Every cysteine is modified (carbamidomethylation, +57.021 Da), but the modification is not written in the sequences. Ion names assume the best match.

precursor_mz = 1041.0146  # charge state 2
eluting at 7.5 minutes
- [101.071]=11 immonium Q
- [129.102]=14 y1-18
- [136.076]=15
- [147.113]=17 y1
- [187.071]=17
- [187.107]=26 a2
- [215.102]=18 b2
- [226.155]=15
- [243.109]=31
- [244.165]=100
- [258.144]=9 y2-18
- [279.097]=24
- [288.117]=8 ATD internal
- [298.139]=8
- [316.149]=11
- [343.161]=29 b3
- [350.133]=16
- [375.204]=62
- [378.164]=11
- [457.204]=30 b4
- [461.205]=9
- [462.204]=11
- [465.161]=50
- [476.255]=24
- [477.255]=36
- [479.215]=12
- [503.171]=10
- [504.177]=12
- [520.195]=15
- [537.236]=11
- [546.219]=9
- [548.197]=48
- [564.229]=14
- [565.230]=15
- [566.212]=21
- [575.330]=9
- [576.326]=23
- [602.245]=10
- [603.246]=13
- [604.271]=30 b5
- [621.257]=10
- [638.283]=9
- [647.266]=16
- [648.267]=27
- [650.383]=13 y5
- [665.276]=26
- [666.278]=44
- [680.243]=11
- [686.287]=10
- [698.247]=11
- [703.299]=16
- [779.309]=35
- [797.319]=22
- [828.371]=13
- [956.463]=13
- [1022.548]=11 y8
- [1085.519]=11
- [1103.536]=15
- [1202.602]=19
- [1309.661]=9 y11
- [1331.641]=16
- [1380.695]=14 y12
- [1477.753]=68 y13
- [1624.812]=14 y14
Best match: DVQNFPAATDEKDKFVEK
Match confidence: very strong, 99%
Modified residues: none | Elemental formula: C92H141N23O32 | Calculated mass: 2080.0113 Da | Neutral mass: 2080.015 Da

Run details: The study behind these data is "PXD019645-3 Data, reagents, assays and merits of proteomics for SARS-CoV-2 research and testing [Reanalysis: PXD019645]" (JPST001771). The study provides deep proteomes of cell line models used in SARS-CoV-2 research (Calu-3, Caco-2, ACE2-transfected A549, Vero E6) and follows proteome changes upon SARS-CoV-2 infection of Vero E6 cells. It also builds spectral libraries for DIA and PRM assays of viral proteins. The sample was digested using trypsin. Instrument for these spectra: Orbitrap Fusion Lumos.